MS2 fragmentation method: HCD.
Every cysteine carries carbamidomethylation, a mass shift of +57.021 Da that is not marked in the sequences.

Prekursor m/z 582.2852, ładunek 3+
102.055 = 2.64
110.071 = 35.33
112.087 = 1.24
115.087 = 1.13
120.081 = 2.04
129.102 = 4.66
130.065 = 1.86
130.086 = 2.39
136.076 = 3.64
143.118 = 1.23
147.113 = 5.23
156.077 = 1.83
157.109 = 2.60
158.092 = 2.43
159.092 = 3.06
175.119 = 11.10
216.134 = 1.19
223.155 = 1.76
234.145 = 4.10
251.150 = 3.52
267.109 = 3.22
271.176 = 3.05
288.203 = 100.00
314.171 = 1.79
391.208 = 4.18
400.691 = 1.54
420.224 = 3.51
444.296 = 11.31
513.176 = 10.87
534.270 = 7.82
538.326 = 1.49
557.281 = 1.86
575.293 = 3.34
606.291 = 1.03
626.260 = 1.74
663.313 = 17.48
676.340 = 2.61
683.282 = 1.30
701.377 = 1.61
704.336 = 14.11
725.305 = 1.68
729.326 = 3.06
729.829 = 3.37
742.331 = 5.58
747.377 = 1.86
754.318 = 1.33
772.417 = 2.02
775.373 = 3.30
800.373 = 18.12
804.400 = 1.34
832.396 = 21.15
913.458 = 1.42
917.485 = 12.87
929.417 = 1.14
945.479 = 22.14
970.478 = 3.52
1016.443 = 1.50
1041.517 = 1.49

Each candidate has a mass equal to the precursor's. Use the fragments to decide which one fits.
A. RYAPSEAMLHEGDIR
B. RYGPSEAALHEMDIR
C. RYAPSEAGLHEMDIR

It is C, RYAPSEAGLHEMDIR.

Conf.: 0.99
Assignments: 288.203 -> y2, 110.071 -> imm. H, 945.479 -> b9, 832.396 -> b8, 800.373 -> y6, 663.313 -> y5, 704.336 -> b6, 917.485 -> a9, 175.119 -> y1, 513.176 -> int(HEMD), 534.270 -> y4, 391.208 -> b3, 136.076 -> imm. Y, 251.150 -> int(LH), 970.478 -> y8, 729.829 -> b13++ isotope, 575.293 -> b5, 775.373 -> b7, 267.109 -> int(HE), 729.326 -> b13++, 271.176 -> y2-NH3, 102.055 -> imm. E, 676.340 -> a6, 157.109 -> y1-H2O, 158.092 -> y1-NH3, 557.281 -> b5-H2O, 747.377 -> a7, 223.155 -> int(LH-CO), 400.691 -> y6++, 1041.517 -> y9, 913.458 -> y7, 804.400 -> a8, 112.087 -> imm. R-NH3, 606.291 -> b11++